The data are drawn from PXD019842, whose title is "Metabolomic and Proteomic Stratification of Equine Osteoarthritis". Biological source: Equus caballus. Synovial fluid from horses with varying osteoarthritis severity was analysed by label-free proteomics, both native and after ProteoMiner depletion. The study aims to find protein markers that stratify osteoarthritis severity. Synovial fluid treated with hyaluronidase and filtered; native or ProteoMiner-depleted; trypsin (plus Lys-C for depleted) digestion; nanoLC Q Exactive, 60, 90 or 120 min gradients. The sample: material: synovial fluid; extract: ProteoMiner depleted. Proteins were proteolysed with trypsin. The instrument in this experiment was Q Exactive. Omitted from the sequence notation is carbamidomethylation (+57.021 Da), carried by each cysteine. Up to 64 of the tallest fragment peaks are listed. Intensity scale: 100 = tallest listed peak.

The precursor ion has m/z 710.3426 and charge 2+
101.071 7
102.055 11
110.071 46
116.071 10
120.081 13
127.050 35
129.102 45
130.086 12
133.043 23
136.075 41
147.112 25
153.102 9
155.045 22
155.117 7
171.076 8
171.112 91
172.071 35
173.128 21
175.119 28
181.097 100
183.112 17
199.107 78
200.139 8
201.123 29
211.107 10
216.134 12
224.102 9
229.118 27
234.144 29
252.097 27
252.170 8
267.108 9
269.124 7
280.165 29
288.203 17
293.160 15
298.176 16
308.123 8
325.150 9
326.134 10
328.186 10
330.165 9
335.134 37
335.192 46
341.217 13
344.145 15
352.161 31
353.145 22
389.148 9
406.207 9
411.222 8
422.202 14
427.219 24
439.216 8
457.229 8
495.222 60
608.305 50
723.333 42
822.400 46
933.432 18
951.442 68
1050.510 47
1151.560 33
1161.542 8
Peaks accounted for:
147.112: y1
234.144: y2
335.192: y3
495.222: y4
608.305: y5
723.333: y6
822.400: y7
951.442: y8
1050.510: y9
1151.560: y10
172.071: b2
269.124: b3
129.102: y1-H2O
130.086: y1-NH3
216.134: y2-H2O
933.432: y8-H2O
155.045: b2-NH3
252.097: b3-NH3
352.161: b4-H2O
353.145: b4-NH3
280.165: internal-PTV-H2O
298.176: internal-PTV
326.134: internal-EVD-H2O
328.186: internal-VEV
330.165: internal-TVE
344.145: internal-EVD
389.148: internal-DLC
427.219: internal-PTVE
457.229: internal-EVDL
102.055: immonium E
133.043: immonium C(cam)
Best candidate: GNPTVEVDLCTSK - 99%
Modifications: only the fixed ones
Theoretical neutral mass: 1418.6711 Da
Bond coverage: 11 of 12
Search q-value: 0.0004
Precursor neutral mass: 1418.671 Da